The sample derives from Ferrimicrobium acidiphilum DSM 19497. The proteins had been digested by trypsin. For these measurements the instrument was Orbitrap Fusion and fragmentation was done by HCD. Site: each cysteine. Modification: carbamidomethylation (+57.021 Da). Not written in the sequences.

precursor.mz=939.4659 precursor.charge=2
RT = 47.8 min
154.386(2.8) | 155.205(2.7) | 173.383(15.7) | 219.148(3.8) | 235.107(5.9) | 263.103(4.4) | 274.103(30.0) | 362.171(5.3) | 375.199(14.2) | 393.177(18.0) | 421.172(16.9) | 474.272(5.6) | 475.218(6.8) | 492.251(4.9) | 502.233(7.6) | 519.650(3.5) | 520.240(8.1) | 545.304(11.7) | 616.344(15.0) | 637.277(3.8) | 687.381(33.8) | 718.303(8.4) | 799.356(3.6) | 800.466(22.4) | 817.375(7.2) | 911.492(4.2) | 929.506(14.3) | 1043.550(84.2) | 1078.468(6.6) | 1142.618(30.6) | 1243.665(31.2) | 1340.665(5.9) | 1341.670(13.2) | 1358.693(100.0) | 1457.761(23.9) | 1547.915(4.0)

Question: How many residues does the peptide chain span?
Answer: 18 residues in total.

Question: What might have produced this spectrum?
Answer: SADFVN[Deamidated]TVNEIAAAVAER
Confidence: 0.99

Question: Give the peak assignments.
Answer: int. DF-CO 235.11, int. DF 263.10, b_3 274.10, int. DFV 362.17, y_3 375.20, a_4 393.18, b_4 421.17, y_4 474.27, b_5-H2O 502.23, b_5 520.24, y_5 545.30, y_6 616.34, y_7 687.38, b_7-H2O 718.30, y_8 800.47, b_8-H2O 817.38, y_9-H2O 911.49, y_9 929.51, y_10 1043.55, b_10 1078.47, y_11 1142.62, y_12 1243.67, y_13-NH3 1341.67, y_13 1358.69, y_14 1457.76

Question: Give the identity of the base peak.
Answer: At m/z 1358.693 the ion is y_13, which denotes the last 13 residues (NTVNEIAAAVAER), charge 1+.

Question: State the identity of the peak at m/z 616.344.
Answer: m/z 616.344 is y_6: the last 6 residues (AAVAER), charge 1+.

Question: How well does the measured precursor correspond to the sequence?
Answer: With a calculated m/z of 939.4656, the error comes to +0.3 ppm.

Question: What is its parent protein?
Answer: Elongation factor Ts (tsf, A0A0D8FVW0), residues 87 to 104.